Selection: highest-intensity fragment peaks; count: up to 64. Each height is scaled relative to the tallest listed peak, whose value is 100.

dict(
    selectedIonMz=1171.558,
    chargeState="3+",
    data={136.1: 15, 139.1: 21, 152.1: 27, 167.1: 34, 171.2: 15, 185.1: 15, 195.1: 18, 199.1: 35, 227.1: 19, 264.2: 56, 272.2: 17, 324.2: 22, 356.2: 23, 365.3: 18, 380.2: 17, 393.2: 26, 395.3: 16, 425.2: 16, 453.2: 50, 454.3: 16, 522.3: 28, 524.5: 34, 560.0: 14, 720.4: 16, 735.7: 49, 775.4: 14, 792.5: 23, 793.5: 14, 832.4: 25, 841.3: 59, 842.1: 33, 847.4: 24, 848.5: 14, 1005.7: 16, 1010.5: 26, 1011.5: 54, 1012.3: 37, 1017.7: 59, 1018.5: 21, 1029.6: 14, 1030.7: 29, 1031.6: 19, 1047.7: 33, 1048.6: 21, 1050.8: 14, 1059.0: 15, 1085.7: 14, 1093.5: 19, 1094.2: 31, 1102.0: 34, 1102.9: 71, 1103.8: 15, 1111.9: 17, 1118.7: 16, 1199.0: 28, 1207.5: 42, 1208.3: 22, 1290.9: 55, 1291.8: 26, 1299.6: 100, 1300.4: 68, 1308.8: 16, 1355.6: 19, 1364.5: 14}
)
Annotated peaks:
| m/z | ion |
|---|---|
| 1299.6 | y25²⁺ |
| 1102.9 | y21²⁺ |
| 841.3 | y16²⁺ |
| 1017.7 | y29³⁺ |
| 264.2 | y4²⁺ |
| 735.7 | y21³⁺ or y14²⁺ |
| 1207.5 | y23²⁺ or y24-H3PO4²⁺ |
| 199.1 | b2 |
| 524.5 | y10²⁺ |
| 1047.7 | y10 |
| 1030.7 | y10-NH3 |
| 1010.5 | y19²⁺ |
| 792.5 | y7 |
| 1048.6 | y10 isotope |
| 1031.6 | y10-NH3 isotope |
| 272.2 | y2 |
| 720.4 | b7-H3PO4 |
| 1118.7 | y11 |
| 171.2 | a2 |
| 1059.0 | y20²⁺ |
| 793.5 | y7 isotope |
| 1029.6 | y10-H2O |
| 775.4 | y7-NH3 |
Possible identities:
1) TPS[+79.9663]PPEEPSPLPSPTAS[+79.9663]PNHTLAPASPAPVRPR (45%)
2) TPSPPEEPS[+79.9663]PLPSPTAS[+79.9663]PNHTLAPASPAPVRPR (20%)
3) TPSPPEEPSPLPS[+79.9663]PTAS[+79.9663]PNHTLAPASPAPVRPR (20%)
4) TPS[+79.9663]PPEEPSPLPSPT[+79.9663]ASPNHTLAPASPAPVRPR (5%)
Same sequence; the site is what is uncertain.
Precursor neutral mass: 3511.652 Da

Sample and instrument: Material from Mus musculus was analysed. Instrument = Orbitrap Fusion Lumos. Low-resolution MS/MS; allow 0.5 m/z on fragment masses.